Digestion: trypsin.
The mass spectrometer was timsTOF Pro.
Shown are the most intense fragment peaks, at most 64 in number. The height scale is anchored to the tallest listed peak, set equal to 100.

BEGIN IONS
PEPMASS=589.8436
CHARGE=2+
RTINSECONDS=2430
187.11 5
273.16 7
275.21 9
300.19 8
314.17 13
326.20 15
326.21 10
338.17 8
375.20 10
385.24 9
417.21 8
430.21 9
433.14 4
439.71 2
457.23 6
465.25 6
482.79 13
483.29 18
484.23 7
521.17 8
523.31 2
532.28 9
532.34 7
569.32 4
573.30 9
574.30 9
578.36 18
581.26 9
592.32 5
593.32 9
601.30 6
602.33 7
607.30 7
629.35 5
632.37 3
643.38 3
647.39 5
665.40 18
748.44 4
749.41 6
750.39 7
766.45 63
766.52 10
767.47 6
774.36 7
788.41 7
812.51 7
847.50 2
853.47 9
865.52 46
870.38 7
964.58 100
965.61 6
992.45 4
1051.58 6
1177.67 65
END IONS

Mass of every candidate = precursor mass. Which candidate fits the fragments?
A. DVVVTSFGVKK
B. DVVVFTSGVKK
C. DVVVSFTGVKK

The answer is A, DVVVTSFGVKK. Compare the matched b and y ions: 9 for A, 7 for B and 7 for C.

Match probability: 99%
Marked peaks: 275.21 = y(2), 314.17 = b(3), 482.79 = y(9)(2+), 523.31 = y(10)-H2O(2+), 532.34 = y(10)(2+), 578.36 = y(5), 647.39 = y(6)-H2O, 665.40 = y(6), 748.44 = y(7)-H2O, 749.41 = y(7)-NH3, 766.45 = y(7), 847.50 = y(8)-H2O, 865.52 = y(8), 964.58 = y(9)